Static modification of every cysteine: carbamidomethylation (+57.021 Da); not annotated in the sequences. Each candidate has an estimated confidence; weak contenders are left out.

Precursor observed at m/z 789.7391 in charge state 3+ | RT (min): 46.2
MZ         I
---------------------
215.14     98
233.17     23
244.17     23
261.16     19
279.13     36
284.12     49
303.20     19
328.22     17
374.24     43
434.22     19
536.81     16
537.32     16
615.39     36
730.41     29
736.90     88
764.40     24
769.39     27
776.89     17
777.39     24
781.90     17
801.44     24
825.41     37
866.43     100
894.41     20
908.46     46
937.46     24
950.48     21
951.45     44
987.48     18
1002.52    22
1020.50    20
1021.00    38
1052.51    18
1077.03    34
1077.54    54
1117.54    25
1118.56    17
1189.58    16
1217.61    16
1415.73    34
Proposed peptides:
* TIIFENPHGAAVDSNADAAVAGVK | secure
Theoretical neutral mass: 2366.1866 Da
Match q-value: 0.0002
Organism: Galleria mellonella
Fragment matches: 215.14 b2+, 303.20 y3+, 328.22 b3+, 374.24 y4+, 434.22 internal PHGAA, 615.39 y7+, 730.41 y8+, 776.89 y17++, 777.39 y17++ M+1, 801.44 y9+, 825.41 y18++, 1002.52 y11+, 1020.50 y21++, 1021.00 y21++ M+1, 1052.51 b22-H2O++, 1077.03 y22++, 1077.54 y22++ M+1, 1117.54 y12+, 1415.73 y16+

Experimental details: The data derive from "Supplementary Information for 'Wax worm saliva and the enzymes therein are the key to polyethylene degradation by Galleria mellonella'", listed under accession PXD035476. Organism of origin: Galleria mellonella. Experimental condition: material: saliva; time: larva; medium: beeswax. The proteins underwent trypsin digestion. Instrument for these spectra: Q Exactive HF.